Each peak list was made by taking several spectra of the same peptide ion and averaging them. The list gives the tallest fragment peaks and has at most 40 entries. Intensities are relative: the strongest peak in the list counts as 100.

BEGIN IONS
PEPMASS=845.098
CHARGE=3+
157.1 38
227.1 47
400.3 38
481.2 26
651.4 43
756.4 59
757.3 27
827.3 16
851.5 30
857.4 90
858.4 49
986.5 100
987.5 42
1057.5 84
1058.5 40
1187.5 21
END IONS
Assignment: AAPALQVQAPEAEAEAETVEQVGPK [0.90]
Formula: C109H177N29O40
Cleavages seen: 6 of 24
Residues the ladder does not order: A1-V7, Q8-E15, V19-Q21, V22-K25
Peak labels: 227.1 [y2-NH3] | 400.3 [y4] | 651.4 [b7] | 756.4 [y7] | 757.3 [y7 13C] | 857.4 [y8] | 858.4 [y8 13C] | 986.5 [y9] | 987.5 [y9 13C] | 1057.5 [y10] | 1058.5 [y10 13C] | 1187.5 [y23-NH3++ or y23-H2O++]

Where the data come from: organism=Zea mays. These are HCD spectra. Expect fragment mass errors of up to 0.5 m/z.